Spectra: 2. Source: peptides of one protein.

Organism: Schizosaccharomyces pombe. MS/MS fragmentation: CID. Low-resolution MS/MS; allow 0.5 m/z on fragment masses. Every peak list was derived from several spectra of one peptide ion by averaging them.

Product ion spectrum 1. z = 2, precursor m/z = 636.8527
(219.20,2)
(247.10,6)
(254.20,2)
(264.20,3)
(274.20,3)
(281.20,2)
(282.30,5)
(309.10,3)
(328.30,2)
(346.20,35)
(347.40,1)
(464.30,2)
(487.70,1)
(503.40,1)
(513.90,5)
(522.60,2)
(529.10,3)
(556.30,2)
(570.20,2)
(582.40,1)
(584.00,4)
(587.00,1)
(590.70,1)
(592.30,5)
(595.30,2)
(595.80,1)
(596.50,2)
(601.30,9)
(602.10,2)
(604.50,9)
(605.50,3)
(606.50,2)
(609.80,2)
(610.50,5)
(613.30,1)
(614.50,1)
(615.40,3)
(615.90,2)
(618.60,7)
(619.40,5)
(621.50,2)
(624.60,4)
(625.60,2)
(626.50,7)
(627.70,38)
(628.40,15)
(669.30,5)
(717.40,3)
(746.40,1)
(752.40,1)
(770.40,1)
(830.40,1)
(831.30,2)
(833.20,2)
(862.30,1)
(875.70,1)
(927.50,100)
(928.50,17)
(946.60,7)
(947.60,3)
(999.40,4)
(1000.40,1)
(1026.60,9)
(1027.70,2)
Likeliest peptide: M[Oxidation]VVPLITNDVR (secure, 99%)
Fragment matches: 247.10 [b2]; 274.20 [y2]; 346.20 [b3]; 464.30 [y8++]; 513.90 [y9++]; 604.50 [y5]; 605.50 [y5 iso1]; 627.70 [precursor-H2O++]; 669.30 [b6]; 717.40 [y6]; 927.50 [y8]; 928.50 [y8 iso1]; 999.40 [b9]; 1000.40 [b9 iso1]; 1026.60 [y9]; 1027.70 [y9 iso1]

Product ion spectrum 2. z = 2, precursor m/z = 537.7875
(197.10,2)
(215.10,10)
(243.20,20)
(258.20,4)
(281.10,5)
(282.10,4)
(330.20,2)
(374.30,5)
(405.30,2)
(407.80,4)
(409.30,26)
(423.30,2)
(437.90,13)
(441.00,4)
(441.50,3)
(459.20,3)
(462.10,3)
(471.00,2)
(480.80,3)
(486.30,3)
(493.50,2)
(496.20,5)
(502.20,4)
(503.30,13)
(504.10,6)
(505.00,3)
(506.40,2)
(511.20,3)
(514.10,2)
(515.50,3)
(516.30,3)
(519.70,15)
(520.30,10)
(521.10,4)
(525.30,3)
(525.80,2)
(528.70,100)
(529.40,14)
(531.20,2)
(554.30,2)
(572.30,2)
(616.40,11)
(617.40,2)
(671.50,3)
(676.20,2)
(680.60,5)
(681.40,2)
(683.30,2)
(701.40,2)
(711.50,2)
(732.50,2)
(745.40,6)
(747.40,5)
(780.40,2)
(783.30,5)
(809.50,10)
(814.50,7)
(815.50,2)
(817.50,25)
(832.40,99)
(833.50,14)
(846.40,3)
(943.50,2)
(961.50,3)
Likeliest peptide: LESELENLK (secure, 99%)
Fragment matches: 215.10 [a2]; 243.20 [b2]; 330.20 [b3]; 374.30 [y3]; 459.20 [b4]; 486.30 [y4-NH3]; 503.30 [y4]; 528.70 [precursor-H2O++]; 554.30 [b5-H2O]; 572.30 [b5]; 616.40 [y5]; 617.40 [y5 iso1]; 683.30 [b6-H2O]; 701.40 [b6]; 745.40 [y6]; 814.50 [y7-H2O]; 832.40 [y7]; 833.50 [y7 iso1]; 943.50 [y8-H2O]; 961.50 [y8]

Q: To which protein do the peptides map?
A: TPR repeat-containing protein C19B12.01 (SPAC19B12.01, O36033).

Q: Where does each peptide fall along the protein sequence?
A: MVVPLITNDVR (697-707), LESELENLK (809-817).

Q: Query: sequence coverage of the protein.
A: They account for 20 of the protein's 817 residues (2%).